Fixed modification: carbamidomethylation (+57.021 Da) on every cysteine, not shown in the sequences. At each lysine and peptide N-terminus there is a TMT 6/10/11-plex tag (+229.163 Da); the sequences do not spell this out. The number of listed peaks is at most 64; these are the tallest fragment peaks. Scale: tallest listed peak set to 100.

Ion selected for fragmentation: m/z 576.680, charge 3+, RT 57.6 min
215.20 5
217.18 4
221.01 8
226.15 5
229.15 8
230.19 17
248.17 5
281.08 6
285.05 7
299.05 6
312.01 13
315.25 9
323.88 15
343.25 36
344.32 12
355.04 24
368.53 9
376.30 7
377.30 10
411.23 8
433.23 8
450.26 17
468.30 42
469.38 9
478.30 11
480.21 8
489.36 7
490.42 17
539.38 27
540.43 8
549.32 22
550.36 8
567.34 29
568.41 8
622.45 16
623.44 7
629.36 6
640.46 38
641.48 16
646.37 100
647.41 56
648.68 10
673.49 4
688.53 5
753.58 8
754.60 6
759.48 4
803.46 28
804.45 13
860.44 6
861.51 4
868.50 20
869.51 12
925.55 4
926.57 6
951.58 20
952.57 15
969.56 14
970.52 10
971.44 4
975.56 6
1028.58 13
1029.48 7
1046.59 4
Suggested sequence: IPVTLDTIPVFQR
Confidence: 0.99
Modifications: only the fixed ones
Molecular formula: C78[13C]4H135N18[15N]O21
Theoretical neutral mass: 1727.0184 Da
Share of listed intensity explained: 51%
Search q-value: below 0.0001
From protein: Neutral alpha-glucosidase C (Ganc, Q8BVW0)
Position in protein: 746-758
Protein's organism: Mus musculus
Observed mass: 1727.018 Da
Assignments:
- a1+, 315.25
- y5++, 323.88
- b1+, 343.25
- b5++, 377.30
- y3-NH3+, 433.23
- y3+, 450.26
- b3+, 539.38
- b3+ iso1, 540.43
- y4+, 549.32
- y4+ iso1, 550.36
- b4-H2O+, 622.45
- b4-H2O+ iso1, 623.44
- y5-NH3+, 629.36
- b4+, 640.46
- b4+ iso1, 641.48
- y5+, 646.37
- b5+, 753.58
- y6+, 759.48
- y7+, 860.44
- y7+ iso1, 861.51
- b6+, 868.50
- b6+ iso1, 869.51
- b7-H2O+, 951.58
- b7-H2O+ iso1, 952.57
- b7+, 969.56
- b7+ iso1, 970.52
- y8+, 975.56

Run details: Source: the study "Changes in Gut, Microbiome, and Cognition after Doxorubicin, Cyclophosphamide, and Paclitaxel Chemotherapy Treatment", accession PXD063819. The biological source of the sample is Mus musculus. Digestion enzyme: trypsin. Spectra from Orbitrap Eclipse. Low-resolution MS/MS; allow 0.5 m/z on fragment masses.